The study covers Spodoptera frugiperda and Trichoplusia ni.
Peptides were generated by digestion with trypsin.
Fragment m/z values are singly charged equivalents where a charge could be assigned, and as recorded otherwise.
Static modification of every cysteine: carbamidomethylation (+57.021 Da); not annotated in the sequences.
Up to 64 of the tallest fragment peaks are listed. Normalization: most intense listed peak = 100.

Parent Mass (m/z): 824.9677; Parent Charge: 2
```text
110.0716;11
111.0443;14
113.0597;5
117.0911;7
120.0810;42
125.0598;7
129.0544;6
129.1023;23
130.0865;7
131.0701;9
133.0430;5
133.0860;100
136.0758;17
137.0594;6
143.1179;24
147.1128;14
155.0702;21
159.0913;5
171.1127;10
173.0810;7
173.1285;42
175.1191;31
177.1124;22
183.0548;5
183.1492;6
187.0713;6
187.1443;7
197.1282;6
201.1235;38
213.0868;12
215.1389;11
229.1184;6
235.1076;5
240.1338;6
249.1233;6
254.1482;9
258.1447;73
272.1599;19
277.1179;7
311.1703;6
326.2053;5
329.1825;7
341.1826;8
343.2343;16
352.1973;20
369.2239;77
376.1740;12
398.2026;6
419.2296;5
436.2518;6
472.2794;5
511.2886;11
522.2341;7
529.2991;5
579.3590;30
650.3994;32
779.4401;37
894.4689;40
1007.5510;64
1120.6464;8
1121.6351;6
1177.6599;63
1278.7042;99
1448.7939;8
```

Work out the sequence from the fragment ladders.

The precursor appears at m/z 824.9677 with charge 2+; its neutral mass is 1647.921 Da.

y ions read from the C-terminal end; the starting point is water plus a proton (19.018):
y1 175.1191: +156.1013 = R
y3 369.2239: +194.1048 = a mass that would fit P + P
y5 579.3590: +210.1351 = a gap, perhaps L/I + P
y6 650.3994: +71.0404 = A
y7 779.4401: +129.0407 = E
y8 894.4689: +115.0288 = D
y9 1007.5510: +113.0821 = L/I
y10 1120.6464: +113.0954 = L/I
y11 1177.6599: +57.0135 = G
y12 1278.7042: +101.0443 = T
Spacing between the final y ion and MH+: 370.22 = a gap, not read here

Take a proton (1.007) as the start and read the b series from the N-terminus:
b2 201.1235: +200.1162 = a gap, perhaps L/I + S, or T + V
b3 258.1447: +57.0212 = G
b5 472.2794: +214.1347 = a gap, perhaps L/I + T
b6 529.2991: +57.0197 = G

From b 258.1447, y 1278.7042 and the neutral mass: 113.09 = L/I

What the steps support is (200.1162 Da)GLTGLLDEA(210.1351 Da)(194.1048 Da)R; they leave the rest open. Mass does not tell L from I, so L stands for either.

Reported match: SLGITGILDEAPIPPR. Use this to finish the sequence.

The gap of 200.1162 is SL, calculated 200.116.
The gap of 210.1351 is PI, calculated 210.137.
The gap of 194.1048 is PP, calculated 194.106.
Whole peptide: calculated 1647.920 Da, measured 1647.921.

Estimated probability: 99%
Fragment annotation:
143.1179  int LG-28
171.1127  int LG
173.1285  a2
175.1191  y1
187.1443  int IT-28
197.1282  int IT-18
201.1235  b2
215.1389  int IT
229.1184  int LD
240.1338  b3-18
254.1482  int GIT-18
258.1447  b3
272.1599  int GIT
329.1825  int GITG
352.1973  y3-17
369.2239  y3
472.2794  b5
511.2886  b6-18
529.2991  b6
579.3590  y5
650.3994  y6
779.4401  y7
894.4689  y8
1007.5510  y9
1120.6464  y10
1177.6599  y11
1278.7042  y12